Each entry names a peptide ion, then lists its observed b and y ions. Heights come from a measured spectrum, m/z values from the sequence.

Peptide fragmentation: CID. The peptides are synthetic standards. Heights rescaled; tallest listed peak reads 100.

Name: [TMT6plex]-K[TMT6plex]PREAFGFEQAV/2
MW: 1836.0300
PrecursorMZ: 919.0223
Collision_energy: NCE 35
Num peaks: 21
577.285 1 y10^2+
587.428 36 b1
593.293 1 y5
594.369 5 b6^2+
622.879 8 b7^2+
650.314 3 y6
696.414 10 b8^2+
760.935 100 b9^2+
797.383 2 y7
824.964 82 b10^2+
840.582 14 b3
860.483 54 b11^2+
868.420 2 y8
969.625 8 b4
1040.662 4 b5
1153.564 1 y10
1187.730 5 b6
1244.752 3 b7
1250.616 52 y11
1391.820 4 b8
1520.863 7 b9

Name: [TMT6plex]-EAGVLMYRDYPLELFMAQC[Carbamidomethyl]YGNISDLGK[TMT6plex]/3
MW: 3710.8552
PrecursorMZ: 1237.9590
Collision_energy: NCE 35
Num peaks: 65
359.213 14 b1
376.276 27 y1
430.250 9 b2
431.266 5 y6^2+
433.297 27 y2
487.271 27 b3
488.287 14 y7^2+
546.381 95 y3
575.318 14 b8^2+
586.340 27 b4
598.330 14 y9^2+
632.831 36 b9^2+
661.408 23 y4
678.345 5 y10^2+
699.424 32 b5
714.363 36 b10^2+
742.374 9 y11^2+
748.440 86 y5
762.890 5 b11^2+
777.893 9 y12^2+
819.432 32 b12^2+
830.464 23 b6
843.413 18 y13^2+
861.524 50 y6
883.953 59 b13^2+
916.947 18 y14^2+
940.495 95 b14^2+
973.489 32 y15^2+
975.567 41 y7
993.528 27 b7
1014.029 55 b15^2+
1032.589 91 y8
1038.011 18 y16^2+
1079.549 95 b16^2+
1094.553 32 y17^2+
1115.068 100 b17^2+
1143.079 36 y18^2+
1149.629 77 b8
1179.097 45 b18^2+
1195.652 95 y9
1264.656 50 b9
1282.124 9 y20^2+
1340.644 32 b20^2+
1355.683 27 y10
1360.175 9 y21^2+
1369.155 18 b21^2+
1426.176 9 b22^2+
1427.719 86 b10
1441.706 18 y22^2+
1482.718 36 b23^2+
1483.741 95 y11
1507.227 9 y23^2+
1524.772 14 b11
1526.234 9 b24^2+
1554.778 41 y12
1563.769 9 y24^2+
1613.303 9 y25^2+
1637.856 9 b12
1640.290 9 b26^2+
1641.814 27 y26^2+
1668.801 18 b27^2+
1685.819 18 y13
1766.898 14 b13
1832.887 14 y14
1879.983 14 b14

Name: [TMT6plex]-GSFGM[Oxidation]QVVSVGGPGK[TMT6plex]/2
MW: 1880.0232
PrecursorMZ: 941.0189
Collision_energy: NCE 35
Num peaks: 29
287.192 2 b1
374.224 4 b2
376.276 14 y1
433.297 2 y2
521.292 7 b3
530.350 27 y3
578.314 9 b4
578.848 2 y10^2+
587.371 27 y4
644.393 100 y5
725.349 5 b5
743.461 28 y6
797.927 1 y14^2+
830.493 82 y7
853.408 13 b6
929.562 24 y8
952.476 18 b7
1028.630 14 y9
1051.544 36 b8
1138.576 18 b9
1156.689 14 y10
1237.645 22 b10
1294.666 10 b11
1303.724 2 y11
1351.688 14 b12
1360.746 4 y12
1505.762 8 b14
1507.814 2 y13
1594.846 2 y14

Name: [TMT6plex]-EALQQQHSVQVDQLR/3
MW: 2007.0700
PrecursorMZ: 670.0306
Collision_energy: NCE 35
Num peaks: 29
288.203 4 y2
359.213 10 b1
379.711 1 y6^2+
416.262 65 y3
430.250 20 b2
531.289 20 y4
532.788 72 b7^2+
541.291 41 y9^2+
543.334 52 b3
576.304 81 b8^2+
625.838 21 b9^2+
630.357 26 y5
689.867 25 b10^2+
733.379 1 y12^2+
739.402 26 b11^2+
758.416 53 y6
789.921 2 y13^2+
796.915 52 b12^2+
799.451 34 b5
825.440 8 y14^2+
857.484 60 y7
860.944 21 b13^2+
917.486 17 b14^2+
927.510 77 b6
944.516 100 y8
1064.569 8 b7
1081.575 36 y9
1209.633 5 y10
1250.669 1 b9

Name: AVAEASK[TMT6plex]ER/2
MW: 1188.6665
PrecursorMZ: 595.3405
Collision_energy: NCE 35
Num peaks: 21
171.113 4 b2
175.119 14 y1
242.150 6 b3
304.162 5 y2
371.193 6 b4
374.729 8 y4^2+
410.248 100 y5^2+
442.230 4 b5
443.763 4 b7^2+
474.769 19 y6^2+
508.285 10 b8^2+
510.288 71 y7^2+
529.262 19 b6
559.822 31 y8^2+
661.419 6 y3
748.451 17 y4
819.489 22 y5
886.520 14 b7
948.531 10 y6
1015.562 64 b8
1019.568 27 y7

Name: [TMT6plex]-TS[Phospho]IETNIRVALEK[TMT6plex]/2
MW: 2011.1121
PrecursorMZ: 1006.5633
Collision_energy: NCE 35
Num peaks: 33
331.218 4 b1
376.276 33 y1
472.808 1 y6^2+
498.216 3 b2
505.318 9 y2
586.372 3 y8^2+
611.300 3 b3
612.813 2 b8^2+
618.402 11 y3
636.896 10 y9^2+
662.347 2 b9^2+
689.440 12 y4
701.417 6 y10^2+
740.343 17 b4
754.408 6 b11^2+
757.959 11 y11^2+
788.508 14 y5
818.929 27 b12^2+
841.391 12 b5
944.609 100 y6
955.434 11 b6
1057.693 10 y7
1068.518 6 b7
1171.736 15 y8
1224.619 5 b8
1272.784 29 y9
1323.687 7 b9
1394.724 6 b10
1401.826 17 y10
1507.808 5 b11
1514.910 16 y11
1636.851 14 b12
1681.909 2 y12

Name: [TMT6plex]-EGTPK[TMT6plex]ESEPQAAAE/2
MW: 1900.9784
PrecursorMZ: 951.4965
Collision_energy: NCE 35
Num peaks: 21
359.213 4 b1
416.234 2 b2
489.230 3 y5
517.282 8 b3
586.283 10 y6
594.337 4 b7^2+
644.833 7 y10^2+
658.859 34 b8^2+
707.385 5 b9^2+
771.414 51 b10^2+
772.394 8 y13^2+
806.933 67 b11^2+
842.451 100 b12^2+
877.970 72 b13^2+
971.593 2 b5
1100.635 7 b6
1187.667 3 b7
1288.658 3 y10
1316.710 26 b8
1385.711 9 y11
1543.780 3 y13

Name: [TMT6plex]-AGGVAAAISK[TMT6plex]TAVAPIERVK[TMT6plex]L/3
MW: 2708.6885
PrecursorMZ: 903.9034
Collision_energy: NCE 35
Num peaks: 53
301.207 9 b1
358.229 8 b2
372.768 7 y4^2+
415.250 17 b3
489.360 8 y2
514.319 24 b4
542.358 7 y7^2+
577.877 7 y8^2+
585.356 22 b5
588.428 9 y3
627.411 4 y9^2+
642.906 21 b10^2+
656.393 28 b6
662.929 5 y10^2+
693.429 29 b11^2+
713.453 5 y11^2+
727.430 39 b7
728.948 57 b12^2+
744.529 25 y4
778.482 100 b13^2+
814.001 53 b14^2+
840.514 37 b8
862.527 11 b15^2+
873.572 30 y5
892.082 16 y12^2+
919.069 8 b16^2+
927.546 17 b9
935.598 33 y13^2+
983.591 18 b17^2+
986.656 5 y6
992.140 25 y14^2+
1027.659 30 y15^2+
1061.641 12 b18^2+
1063.177 20 y16^2+
1083.709 71 y7
1098.696 55 y17^2+
1111.175 16 b19^2+
1148.230 12 y18^2+
1154.746 50 y8
1176.741 13 y19^2+
1205.251 63 y20^2+
1253.814 28 y9
1284.804 1 b10
1289.804 3 b20^2+
1324.851 17 y10
1385.852 1 b11
1425.899 17 y11
1456.889 3 b12
1555.957 5 b13
1626.994 7 b14
1783.157 1 y12
1870.189 4 y13
1966.174 3 b17